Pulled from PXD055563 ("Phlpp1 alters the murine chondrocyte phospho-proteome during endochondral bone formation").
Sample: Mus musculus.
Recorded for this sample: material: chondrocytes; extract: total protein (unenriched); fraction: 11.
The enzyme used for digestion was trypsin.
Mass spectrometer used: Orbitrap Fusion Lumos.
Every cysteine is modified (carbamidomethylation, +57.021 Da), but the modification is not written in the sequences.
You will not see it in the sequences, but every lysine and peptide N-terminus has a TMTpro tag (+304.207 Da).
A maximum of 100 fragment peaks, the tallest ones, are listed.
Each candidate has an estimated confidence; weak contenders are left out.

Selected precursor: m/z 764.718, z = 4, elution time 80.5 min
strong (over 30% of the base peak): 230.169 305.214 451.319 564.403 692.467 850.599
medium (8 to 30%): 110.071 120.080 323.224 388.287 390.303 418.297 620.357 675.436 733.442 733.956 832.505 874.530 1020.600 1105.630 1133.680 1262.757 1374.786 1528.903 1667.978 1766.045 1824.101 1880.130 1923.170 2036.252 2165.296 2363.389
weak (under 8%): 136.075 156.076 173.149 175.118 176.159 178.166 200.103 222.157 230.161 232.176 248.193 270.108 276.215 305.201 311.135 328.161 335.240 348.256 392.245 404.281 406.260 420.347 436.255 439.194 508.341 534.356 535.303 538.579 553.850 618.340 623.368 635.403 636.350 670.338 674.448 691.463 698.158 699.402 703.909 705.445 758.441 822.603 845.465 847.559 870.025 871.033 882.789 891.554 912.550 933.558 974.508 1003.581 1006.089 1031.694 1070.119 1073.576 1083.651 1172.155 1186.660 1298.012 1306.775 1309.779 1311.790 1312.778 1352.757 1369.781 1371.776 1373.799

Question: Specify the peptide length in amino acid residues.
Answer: 16 residues long.

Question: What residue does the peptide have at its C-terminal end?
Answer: K, lysine.

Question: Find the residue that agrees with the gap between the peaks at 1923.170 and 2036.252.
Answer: Observed difference: 113.082. Matching residue: leucine or isoleucine (L/I). Residue mass: 113.084.

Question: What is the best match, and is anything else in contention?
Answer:
  LKPAEDKEVLEQAQIK 99%

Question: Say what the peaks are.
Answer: 200.103 is int QA; 305.214 is cleaved tag; 328.161 is int QAQ; 390.303 is a1; 418.297 is b1; 451.319 is y1; 564.403 is y2; 623.368 is b6-NH3++; 674.448 is y3-H2O; 675.436 is y3-NH3; 692.467 is y3; 822.603 is a2; 845.465 is int PAEDK; 850.599 is b2; 874.530 is y5-NH3; 891.554 is y5; 912.550 is b8++; 974.508 is int PAEDKE; 1003.581 is y6-NH3; 1020.600 is y6; 1133.680 is y7; 1262.757 is b6; 1824.101 is b8; 1923.170 is b9; 2036.252 is b10; 2165.296 is b11